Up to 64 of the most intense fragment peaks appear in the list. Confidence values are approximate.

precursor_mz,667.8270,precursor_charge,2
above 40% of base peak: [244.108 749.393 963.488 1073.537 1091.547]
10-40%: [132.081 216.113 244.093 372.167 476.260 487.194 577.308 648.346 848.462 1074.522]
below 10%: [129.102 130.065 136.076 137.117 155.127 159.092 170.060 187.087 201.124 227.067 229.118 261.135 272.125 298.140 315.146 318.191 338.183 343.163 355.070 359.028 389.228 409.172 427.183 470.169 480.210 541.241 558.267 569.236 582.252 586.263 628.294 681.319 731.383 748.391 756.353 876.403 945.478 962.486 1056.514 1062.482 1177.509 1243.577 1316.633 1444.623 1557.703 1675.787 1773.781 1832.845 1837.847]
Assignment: GWQDVTATSAYK(+8)
Match confidence: confident
Formula: C53[13C]6H87N13[15N]2O20
Calculated mass: 1333.6394 Da
Error: +0.1 ppm
Bonds covered: 10 of 11
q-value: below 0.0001
From protein: Tumor protein D52 (TPD52, P55327)
Location: 126-137
Residues the ladder does not order: G1-W2
Peak labels:
y(1): 155.127
y(2): 318.191
y(3): 389.228
y(4): 476.260
y(5): 577.308
y(6): 648.346
y(7): 749.393
y(8): 848.462
y(9): 963.488
y(10): 1091.547
b(2): 244.108
b(3): 372.167
b(4): 487.194
b(5): 586.263
y(1)-H2O: 137.117
y(7)-H2O: 731.383
y(9)-H2O: 945.478
y(10)-H2O: 1073.537
y(10)-NH3: 1074.522
b(4)-NH3: 470.169
b(5)-NH3: 569.236
a(2): 216.113
a(5): 558.267
internal VT: 201.124
internal QD: 244.093
internal WQ: 315.146
internal QDV: 343.163
Imm-Y: 136.076
Imm-W: 159.092

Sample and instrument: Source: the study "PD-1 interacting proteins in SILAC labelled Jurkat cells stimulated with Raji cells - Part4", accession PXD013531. The sample was sourced from Homo sapiens. The sample: strain: Jurkat T cells with heavy-labelled Raji B cells; material: PD-1-OST affinity-purified complexes from cell lysate; extract: Strep-Tactin affinity purification. Cleaved with trypsin. The measurements were made on Orbitrap Fusion Lumos. Where isotope peaks gave a fragment's charge, it was converted to its singly charged m/z.